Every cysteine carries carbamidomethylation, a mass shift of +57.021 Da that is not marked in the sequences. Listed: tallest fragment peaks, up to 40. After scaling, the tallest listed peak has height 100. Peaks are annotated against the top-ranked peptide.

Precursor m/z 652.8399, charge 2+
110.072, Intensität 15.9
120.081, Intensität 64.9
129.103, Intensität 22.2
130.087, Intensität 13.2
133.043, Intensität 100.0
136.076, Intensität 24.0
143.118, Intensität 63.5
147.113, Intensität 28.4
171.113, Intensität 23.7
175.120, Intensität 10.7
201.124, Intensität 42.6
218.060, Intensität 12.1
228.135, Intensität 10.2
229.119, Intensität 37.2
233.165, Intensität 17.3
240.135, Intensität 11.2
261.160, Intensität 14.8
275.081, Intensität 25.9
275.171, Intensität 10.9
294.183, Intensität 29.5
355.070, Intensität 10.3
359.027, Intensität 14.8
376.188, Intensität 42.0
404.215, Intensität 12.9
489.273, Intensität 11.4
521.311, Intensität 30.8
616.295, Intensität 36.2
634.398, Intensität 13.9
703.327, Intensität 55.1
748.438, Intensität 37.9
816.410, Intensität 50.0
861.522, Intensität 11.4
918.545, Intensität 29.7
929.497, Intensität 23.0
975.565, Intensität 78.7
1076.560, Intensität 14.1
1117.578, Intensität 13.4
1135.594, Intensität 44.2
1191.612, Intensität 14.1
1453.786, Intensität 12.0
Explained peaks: 147.113 is y(1) +K, 275.171 is y(3) +GA, 404.215 is y(4) +E, 616.295 is y(6) +PD, 703.327 is y(7) +S, 816.410 is y(8) +L, 929.497 is y(9) +L, 1076.560 is y(10) +F, 229.119 is b(2) +DI, 376.188 is b(3) +F, 489.273 is b(4) +L, 129.103 is y(1)-H2O, 130.087 is y(1)-NH3, 201.124 is a(2), 120.081 is immonium F
Best candidate: DIFLLSPDEGAK (confidence 99%)
Formula: C59H93N13O20 | Calculated monoisotopic mass: 1303.6660 Da | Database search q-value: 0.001

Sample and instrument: Biological source: Enterobacter cloacae. Sample details: strain: ATCC 23355; material: cell lysate; extract: streptavidin enrichment of click-labelled proteins. The proteins had been digested by trypsin. Measurements were performed with Q Exactive Plus as the instrument. Fragment peaks have been charge-reduced to 1+ wherever their charge could be determined.